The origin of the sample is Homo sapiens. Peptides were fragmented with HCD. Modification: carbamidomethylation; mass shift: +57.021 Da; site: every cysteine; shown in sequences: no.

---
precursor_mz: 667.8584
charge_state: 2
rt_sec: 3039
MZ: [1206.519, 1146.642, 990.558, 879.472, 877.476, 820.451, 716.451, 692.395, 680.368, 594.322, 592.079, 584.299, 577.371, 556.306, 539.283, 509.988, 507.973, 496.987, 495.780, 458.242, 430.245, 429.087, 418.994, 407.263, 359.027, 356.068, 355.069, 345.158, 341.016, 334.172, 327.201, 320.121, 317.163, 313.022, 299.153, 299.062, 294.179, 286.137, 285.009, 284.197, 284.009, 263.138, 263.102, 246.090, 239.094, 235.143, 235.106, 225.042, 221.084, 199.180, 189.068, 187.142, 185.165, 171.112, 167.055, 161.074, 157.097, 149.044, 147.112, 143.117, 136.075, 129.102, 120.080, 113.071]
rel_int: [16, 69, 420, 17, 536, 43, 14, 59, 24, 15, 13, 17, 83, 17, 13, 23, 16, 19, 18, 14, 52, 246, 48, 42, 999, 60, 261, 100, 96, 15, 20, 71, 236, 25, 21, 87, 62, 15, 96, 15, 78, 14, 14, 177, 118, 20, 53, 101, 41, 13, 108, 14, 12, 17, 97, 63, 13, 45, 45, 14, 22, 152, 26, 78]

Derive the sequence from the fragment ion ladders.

The precursor ion (m/z 667.8584, charge 2+) has a neutral mass of 1333.702 Da.

y series, read from the C-terminus, starting from water plus a proton (19.018):
y1 147.112: +128.094 = K
y2 294.179: +147.067 = F
y3 407.263: +113.084 = L/I
y5 577.371: +170.108 = possibly A + V, or G + L/I (order not shown)
y6 692.395: +115.024 = D
y7 820.451: +128.056 = Q
y8 877.476: +57.025 = G
y9 990.558: +113.082 = L/I
y(n) 1146.642: +156.084 = possibly R, or G + V (order not shown)
The gap from the last y ion to the whole peptide (MH+) is 188.07, which corresponds to possibly G + M, or S + T (order not shown)

b ladder (N-terminus first), start = proton (1.007):
b2 189.068: +188.061 = possibly G + M, or S + T (order not shown)
b3 246.090: +57.022 = G
b4 345.158: +99.068 = V
b5 458.242: +113.084 = L/I

Result: {188.061}GVLGQD{170.108}LFK, incomplete where a mass is shown. Read L as L or I.

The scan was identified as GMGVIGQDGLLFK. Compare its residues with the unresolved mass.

- GM: calculated 188.062, observed 188.061
- GL: calculated 170.106, observed 170.108
The peptide's calculated mass is 1333.706 Da.

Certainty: confident
Matched peaks:
ion	m/z
y1	147.11
y2	294.18
y3	407.26
y5	577.37
y6	692.40
y7	820.45
y8	877.48
y9	990.56
y9^2	495.78
y11	1146.64
b2	189.07
b3	246.09
b4	345.16
b5	458.24
y1-H2O	129.10
a2	161.07
a4	317.16
a5	430.25
internal-GLL	284.20
internal-DGL	286.14
internal-GVIG	327.20
immonium F	120.08